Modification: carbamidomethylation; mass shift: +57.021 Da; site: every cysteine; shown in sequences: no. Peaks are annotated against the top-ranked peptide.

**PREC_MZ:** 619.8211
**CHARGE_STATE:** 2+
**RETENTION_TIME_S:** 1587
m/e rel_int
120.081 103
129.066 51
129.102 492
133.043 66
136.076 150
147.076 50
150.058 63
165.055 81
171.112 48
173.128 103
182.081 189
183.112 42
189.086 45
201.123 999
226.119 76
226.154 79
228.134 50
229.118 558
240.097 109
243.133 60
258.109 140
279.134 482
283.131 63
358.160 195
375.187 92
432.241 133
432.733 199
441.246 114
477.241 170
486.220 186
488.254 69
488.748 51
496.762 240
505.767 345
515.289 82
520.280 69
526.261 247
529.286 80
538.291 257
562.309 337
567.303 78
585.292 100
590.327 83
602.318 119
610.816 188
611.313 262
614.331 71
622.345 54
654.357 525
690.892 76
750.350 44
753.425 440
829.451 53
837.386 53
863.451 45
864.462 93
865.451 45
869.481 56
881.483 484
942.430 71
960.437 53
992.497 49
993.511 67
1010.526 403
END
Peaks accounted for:
mz,ion
136.076,imm Y
182.081,y1
189.086,internal ST
201.123,a2
228.134,internal QV
229.118,b2
240.097,internal EQ-H2O
243.133,internal LE
258.109,internal EQ
283.131,y2
358.160,b3
432.241,y7-H2O++
432.733,y7-NH3++
441.246,y7++
486.220,b4
496.762,y8-H2O++
505.767,y8++
520.280,b9-H2O++
526.261,y4
529.286,b9++
562.309,y9++
585.292,b5
610.816,parent-H2O++
611.313,parent-NH3++
654.357,y5
753.425,y6
864.462,y7-NH3
869.481,b7
881.483,y7
1010.526,y8
Suggested sequence: DLEQVKRSTY, high, 99%
Elemental formula: C53H87N15O19
Theoretical neutral mass: 1237.6303 Da
Mass error: -2.1 ppm
From protein: DNA-directed RNA polymerase, mitochondrial (POLRMT, O00411)
Protein positions: 1218-1227
Species: Homo sapiens
Observed mass: 1237.628 Da
Residues whose order the peaks leave open: none

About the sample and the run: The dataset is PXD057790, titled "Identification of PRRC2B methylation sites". Organism: Homo sapiens. Sample details: strain: HEK 293T; extract: chymotrypsin digest. Proteolysis: chymotrypsin. For these measurements the instrument was Q Exactive and fragmentation was done by HCD.